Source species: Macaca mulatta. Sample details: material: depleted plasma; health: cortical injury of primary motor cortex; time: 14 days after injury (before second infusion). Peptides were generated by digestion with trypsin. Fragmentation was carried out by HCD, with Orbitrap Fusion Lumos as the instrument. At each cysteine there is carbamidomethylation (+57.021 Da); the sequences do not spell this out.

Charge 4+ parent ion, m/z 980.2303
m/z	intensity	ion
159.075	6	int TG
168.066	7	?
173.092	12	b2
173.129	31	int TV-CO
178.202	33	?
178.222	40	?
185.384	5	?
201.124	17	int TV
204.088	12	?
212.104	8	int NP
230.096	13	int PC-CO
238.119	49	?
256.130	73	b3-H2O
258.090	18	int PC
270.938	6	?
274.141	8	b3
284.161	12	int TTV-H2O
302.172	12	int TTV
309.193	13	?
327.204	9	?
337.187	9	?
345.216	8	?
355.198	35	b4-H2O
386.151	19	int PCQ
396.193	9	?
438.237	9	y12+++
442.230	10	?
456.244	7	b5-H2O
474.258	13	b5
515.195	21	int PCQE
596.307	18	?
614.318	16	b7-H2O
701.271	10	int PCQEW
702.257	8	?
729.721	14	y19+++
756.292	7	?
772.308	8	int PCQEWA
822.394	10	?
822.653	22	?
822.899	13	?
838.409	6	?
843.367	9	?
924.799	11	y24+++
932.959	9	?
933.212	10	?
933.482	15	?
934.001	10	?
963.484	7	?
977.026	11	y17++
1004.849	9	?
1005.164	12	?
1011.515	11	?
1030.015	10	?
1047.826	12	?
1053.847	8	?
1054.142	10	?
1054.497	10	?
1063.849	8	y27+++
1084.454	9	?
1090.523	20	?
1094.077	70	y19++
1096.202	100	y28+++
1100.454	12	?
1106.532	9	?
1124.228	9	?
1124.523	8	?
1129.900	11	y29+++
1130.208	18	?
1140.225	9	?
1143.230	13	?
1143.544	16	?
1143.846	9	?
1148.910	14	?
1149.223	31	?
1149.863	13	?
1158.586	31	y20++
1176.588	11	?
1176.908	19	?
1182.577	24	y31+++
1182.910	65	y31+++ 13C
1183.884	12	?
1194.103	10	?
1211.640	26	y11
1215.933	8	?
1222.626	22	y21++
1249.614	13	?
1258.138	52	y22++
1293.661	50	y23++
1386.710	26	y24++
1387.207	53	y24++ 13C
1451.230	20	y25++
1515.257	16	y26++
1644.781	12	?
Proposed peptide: ATTVTGTPCQEWAAQEPHSHRIFTPETNPRAGLEK (99%)
Chemical formula: C169H261N51O55S | Theoretical neutral mass: 3916.8915 Da | Bonds covered: 18 of 34 | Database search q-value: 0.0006 | Protein: Plasminogen (PLG, P12545) | Protein's organism: Macaca mulatta | Observed mass: 3916.892 Da